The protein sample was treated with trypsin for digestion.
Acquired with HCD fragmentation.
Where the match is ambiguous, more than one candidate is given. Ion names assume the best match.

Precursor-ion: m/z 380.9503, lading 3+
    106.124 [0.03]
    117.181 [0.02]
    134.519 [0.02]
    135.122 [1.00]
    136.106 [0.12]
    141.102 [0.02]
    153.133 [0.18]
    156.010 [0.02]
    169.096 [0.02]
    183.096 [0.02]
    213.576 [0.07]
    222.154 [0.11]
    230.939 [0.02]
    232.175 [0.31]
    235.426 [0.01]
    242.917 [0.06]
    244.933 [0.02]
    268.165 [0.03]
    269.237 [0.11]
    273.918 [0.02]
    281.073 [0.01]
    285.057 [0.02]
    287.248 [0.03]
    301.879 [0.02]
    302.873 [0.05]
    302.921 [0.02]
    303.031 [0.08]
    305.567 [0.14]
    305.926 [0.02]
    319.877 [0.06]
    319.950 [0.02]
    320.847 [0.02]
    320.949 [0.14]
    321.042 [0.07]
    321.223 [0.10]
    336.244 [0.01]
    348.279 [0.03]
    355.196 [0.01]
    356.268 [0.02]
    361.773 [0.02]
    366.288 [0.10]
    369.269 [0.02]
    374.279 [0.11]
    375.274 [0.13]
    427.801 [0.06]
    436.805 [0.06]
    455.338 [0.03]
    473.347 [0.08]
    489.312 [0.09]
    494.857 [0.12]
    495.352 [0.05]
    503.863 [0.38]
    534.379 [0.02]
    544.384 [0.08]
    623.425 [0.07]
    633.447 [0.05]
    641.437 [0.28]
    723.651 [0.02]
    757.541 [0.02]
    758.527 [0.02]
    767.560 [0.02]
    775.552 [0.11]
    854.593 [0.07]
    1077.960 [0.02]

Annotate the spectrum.
135.122,y1-H2O
136.106,y1-NH3
141.102,internal-PA-CO
153.133,y1
169.096,internal-PA
222.154,internal-SK[+6.0201]
232.175,b2
268.165,internal-PAV
269.237,y2-H2O
287.248,y2
321.223,y6(2+)
336.244,y9(3+)
348.279,b3-H2O
355.196,internal-PAVS
356.268,y3-H2O
366.288,b3
374.279,y3
375.274,precursor-NH3(3+)
427.801,b8(2+)
455.338,y8(2+)
473.347,y4
489.312,internal-PAVSK[+6.0201]
494.857,b9(2+)
495.352,y9-NH3(2+)
503.863,y9(2+)
534.379,internal-PK[+6.0201]K[+6.0201]PA
544.384,y5
623.425,y6-H2O
633.447,internal-PK[+6.0201]K[+6.0201]PAV
641.437,y6
757.541,y7-H2O
758.527,y7-NH3
767.560,b7
775.552,y7
854.593,b8

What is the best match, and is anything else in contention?
#1 K[+6.0201]PK[+6.0201]K[+6.0201]PAVSK[+6.0201]K[+6.0201]: 0.99